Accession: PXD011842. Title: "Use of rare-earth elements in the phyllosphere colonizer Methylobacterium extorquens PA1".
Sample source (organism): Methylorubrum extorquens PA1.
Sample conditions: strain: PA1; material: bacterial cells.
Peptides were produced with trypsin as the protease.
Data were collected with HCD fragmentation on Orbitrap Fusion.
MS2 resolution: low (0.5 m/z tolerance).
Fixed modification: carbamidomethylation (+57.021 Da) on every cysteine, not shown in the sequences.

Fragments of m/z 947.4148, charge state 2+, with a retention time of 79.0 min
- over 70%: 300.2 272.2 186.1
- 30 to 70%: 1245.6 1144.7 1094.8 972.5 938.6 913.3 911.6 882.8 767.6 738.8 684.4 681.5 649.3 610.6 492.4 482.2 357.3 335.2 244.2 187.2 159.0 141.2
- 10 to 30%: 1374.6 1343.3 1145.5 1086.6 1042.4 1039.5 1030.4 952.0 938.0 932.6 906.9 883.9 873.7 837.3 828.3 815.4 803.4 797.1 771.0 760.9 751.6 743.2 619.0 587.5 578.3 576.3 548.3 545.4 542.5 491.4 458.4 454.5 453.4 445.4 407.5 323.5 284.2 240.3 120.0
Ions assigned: y2 at 335.2, y3 at 482.2, y4 at 610.6, y5 at 681.5, y6 at 828.3, y8 at 972.5, y10 at 1144.7, y11 at 1245.6, y12 at 1374.6, b2 at 300.2, b3 at 357.3, b5 at 649.3, a2 at 272.2, p-H2O++ at 938.6, imm(F) at 120.0, imm(W) at 159.0, y10 13C at 1145.5
Top hit: IWGYETGDGSFAQFCR
Reliability: 0.99
Other candidates: none in contention
Mods: only the fixed ones
Chemical formula: C85H116N22O26S
Error: -0.1 ppm
Bonds covered: 11 of 15
Protein match: Alcohol dehydrogenase (adhA, Q49134)
Residues whose order the peaks leave open: I1-W2, G7-D8, G9-S10, C15-R16